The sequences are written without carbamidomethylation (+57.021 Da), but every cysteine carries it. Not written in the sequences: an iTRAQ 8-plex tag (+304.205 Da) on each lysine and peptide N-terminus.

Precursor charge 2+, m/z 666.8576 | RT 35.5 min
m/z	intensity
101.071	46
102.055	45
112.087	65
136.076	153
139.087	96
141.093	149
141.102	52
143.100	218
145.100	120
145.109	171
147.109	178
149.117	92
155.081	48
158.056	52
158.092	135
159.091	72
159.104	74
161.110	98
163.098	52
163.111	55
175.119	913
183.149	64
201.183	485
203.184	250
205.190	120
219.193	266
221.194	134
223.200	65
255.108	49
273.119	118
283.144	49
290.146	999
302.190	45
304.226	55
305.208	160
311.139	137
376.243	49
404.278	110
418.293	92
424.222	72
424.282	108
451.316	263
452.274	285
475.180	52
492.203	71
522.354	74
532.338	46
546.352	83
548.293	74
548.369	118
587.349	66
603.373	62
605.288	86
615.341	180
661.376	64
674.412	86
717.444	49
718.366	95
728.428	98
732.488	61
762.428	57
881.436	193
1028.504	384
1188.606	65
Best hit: FYLLSDDR
Confidence: very high, 99%
Modified residues: only the fixed ones; Chemical formula: C54[13C]7H93N14[15N]O18; Monoisotopic mass: 1331.7028 Da; Error: -1.6 ppm; Matched intensity: 37%; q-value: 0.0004; Protein match: Phytase-like domain-containing protein (MAE_59000, B0JJ14); Species: Microcystis aeruginosa; Neutral mass: 1331.701 Da; Order not fixed by the main ion series: S5-D6
Identified fragments: imm R-NH3 at 112.087, imm Y at 136.076, y1-NH3 at 158.092, y1 at 175.119, y2-NH3 at 273.119, y2 at 290.146, a1 at 424.282, y4-NH3 at 475.180, y4 at 492.203, a2 at 587.349, y5 at 605.288, b2 at 615.341, y6 at 718.366, b3 at 728.428, y7 at 881.436

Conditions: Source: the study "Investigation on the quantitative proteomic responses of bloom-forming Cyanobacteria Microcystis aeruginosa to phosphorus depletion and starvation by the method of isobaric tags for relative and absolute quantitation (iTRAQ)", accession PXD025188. The sample under study is from Microcystis aeruginosa. Conditions of this sample: strain: FACHB-905; material: cells; medium: BG-11 with varied phosphorus; time: 7 days; mixed conditions: phosphorus 5.4 mg/L (2 replicates), 0.054 mg/L (3 replicates), 0 mg/L (3 replicates); fraction: SCX fraction 5. The digest was prepared with trypsin. Which instrument and fragmentation? Q Exactive HF and HCD.